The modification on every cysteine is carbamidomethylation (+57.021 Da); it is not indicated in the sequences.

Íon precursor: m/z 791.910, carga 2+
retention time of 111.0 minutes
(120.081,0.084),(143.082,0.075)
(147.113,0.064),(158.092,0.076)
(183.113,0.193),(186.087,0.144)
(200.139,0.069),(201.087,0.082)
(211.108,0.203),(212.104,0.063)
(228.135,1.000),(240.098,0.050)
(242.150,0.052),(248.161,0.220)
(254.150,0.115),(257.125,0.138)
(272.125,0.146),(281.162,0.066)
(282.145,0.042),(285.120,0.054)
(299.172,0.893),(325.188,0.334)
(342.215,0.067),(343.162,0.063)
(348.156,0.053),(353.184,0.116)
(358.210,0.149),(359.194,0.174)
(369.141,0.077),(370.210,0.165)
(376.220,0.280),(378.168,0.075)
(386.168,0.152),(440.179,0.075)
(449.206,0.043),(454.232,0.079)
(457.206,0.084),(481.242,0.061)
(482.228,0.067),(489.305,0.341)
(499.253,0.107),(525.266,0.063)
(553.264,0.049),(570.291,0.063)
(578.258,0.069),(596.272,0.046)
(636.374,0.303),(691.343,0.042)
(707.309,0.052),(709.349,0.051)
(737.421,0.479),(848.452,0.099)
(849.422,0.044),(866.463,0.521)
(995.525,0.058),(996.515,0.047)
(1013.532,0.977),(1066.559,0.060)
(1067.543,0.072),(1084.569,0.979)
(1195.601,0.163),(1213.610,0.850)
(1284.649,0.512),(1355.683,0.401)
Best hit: LNAAEAFETFLQTK - 98%
Mods: none; Cleavages seen: 12 of 13; Source protein: Multifunctional 2-oxoglutarate metabolism enzyme (kgd, P9WIS5); Neutral mass: 1581.805 Da; Order taken from the database: L1-N2
Peak annotations: 120.081 -> imm. F; 143.082 -> AA internal; 147.113 -> y1; 158.092 -> NA-CO internal; 186.087 -> NA internal; 200.139 -> a2; 201.087 -> AE internal; 211.108 -> b2-NH3; 228.135 -> b2; 242.150 -> LQ internal; 248.161 -> y2; 257.125 -> NAA internal; 272.125 -> AAE internal; 281.162 -> b3-H2O; 282.145 -> b3-NH3; 299.172 -> b3; 342.215 -> a4; 343.162 -> AAEA internal; 348.156 -> EAF internal; 353.184 -> b4-NH3; 358.210 -> y3-H2O; 359.194 -> y3-NH3; 370.210 -> b4; 376.220 -> y3; 378.168 -> FET internal; 386.168 -> NAAE internal; 449.206 -> AFET internal; 481.242 -> b5-H2O; 482.228 -> b5-NH3; 489.305 -> y4; 499.253 -> b5; 553.264 -> b6-NH3; 570.291 -> b6; 636.374 -> y5; 737.421 -> y6; 848.452 -> y7-H2O; 866.463 -> y7; 995.525 -> y8-H2O; 996.515 -> y8-NH3; 1013.532 -> y8; 1066.559 -> y9-H2O; 1067.543 -> y9-NH3; 1084.569 -> y9; 1195.601 -> y10-H2O; 1213.610 -> y10; 1284.649 -> y11; 1355.683 -> y12

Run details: The origin of the sample is Mycobacterium tuberculosis H37Rv. Protein cleavage by trypsin. Spectra were acquired on Orbitrap Eclipse.